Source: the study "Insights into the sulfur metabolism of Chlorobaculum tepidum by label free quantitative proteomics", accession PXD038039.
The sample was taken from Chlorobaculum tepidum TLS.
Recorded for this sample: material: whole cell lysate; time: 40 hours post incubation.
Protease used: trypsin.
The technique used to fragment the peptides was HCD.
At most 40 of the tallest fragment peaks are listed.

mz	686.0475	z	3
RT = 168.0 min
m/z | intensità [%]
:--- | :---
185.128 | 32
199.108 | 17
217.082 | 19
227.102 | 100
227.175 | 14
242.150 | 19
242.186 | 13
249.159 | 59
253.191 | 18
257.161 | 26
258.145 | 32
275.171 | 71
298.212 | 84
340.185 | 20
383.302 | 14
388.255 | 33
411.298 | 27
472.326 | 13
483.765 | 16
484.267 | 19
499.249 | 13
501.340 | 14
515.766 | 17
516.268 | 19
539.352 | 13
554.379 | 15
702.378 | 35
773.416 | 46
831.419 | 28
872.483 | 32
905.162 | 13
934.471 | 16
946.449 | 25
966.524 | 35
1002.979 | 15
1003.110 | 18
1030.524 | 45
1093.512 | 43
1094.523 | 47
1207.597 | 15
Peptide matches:
1. QAAITKELSEIVAGADALKQ, probability 0.90
Modified residues: none | Calculated monoisotopic mass: 2055.1212 Da | Precursor mass error: -0.2 ppm | Explained intensity: 24% | Bonds covered: 5 of 19 | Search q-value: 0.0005 | Protein match: ATP synthase gamma chain (atpG, Q8KAW9) | Position in protein: 273-292 | Taxon: Chlorobaculum tepidum | Observed mass: 2055.121 Da | Order taken from the database: Q1-I11, G14-A17, K19-Q20
Fragment matches:
275.171: y2
773.416: y8
702.378: y7
388.255: y3
872.483: y9
258.145: y2-NH3
257.161: y2-H2O